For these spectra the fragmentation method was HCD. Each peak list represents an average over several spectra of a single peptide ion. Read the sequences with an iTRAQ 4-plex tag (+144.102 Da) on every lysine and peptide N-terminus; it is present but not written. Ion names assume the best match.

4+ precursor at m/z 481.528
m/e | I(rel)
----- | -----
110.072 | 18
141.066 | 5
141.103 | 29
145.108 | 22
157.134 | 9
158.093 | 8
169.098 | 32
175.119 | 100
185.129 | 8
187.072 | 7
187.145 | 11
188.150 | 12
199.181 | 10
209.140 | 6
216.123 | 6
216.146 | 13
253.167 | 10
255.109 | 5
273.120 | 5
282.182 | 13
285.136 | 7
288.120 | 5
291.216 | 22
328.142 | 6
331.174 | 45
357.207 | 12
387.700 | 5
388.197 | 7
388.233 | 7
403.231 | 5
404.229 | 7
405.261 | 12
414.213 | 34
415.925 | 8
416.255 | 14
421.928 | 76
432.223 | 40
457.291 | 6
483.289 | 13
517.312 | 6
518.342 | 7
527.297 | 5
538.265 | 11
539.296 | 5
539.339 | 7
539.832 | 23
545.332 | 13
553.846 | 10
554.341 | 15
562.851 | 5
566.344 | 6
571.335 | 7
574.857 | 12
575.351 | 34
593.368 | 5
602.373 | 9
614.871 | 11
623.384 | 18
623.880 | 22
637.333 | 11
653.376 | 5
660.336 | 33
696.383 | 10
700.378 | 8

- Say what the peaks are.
  y1 +R (175.119), y3 +LD (403.231), y6++ +PGR (357.207), y11+++ (421.928), b1 +A (216.146), b2 +D (331.174), b3 +T (432.223), b5 +LD (660.336), y1-NH3 (158.093), y2-NH3 (273.120), y6-NH3 (696.383), y8-NH3++ (483.289), y9-H2O++ (539.339), y9-NH3++ (539.832), y10-H2O++ (574.857), y10-NH3++ (575.351), y11-H2O++ (623.384), y11-NH3++ (623.880), b3-H2O (414.213), b4-H2O (527.297), a1 (188.150), a3 (404.229), int. PA-CO (141.103), int. AL-CO (157.134), int. PA (169.098), int. AL (185.129), int. PAL (282.182), int. PGRLD (539.296), tag ion (145.108)

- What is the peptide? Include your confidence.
    ADTLDPALLRPGRLDR (99%)

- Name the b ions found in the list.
  b1, b2, b3 and b5.

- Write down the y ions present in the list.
  y1, y3, y6 and y11.

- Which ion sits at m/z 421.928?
  mz=421.928; ion=y11+++; description=the last 11 residues (PALLRPGRLDR), charge 3+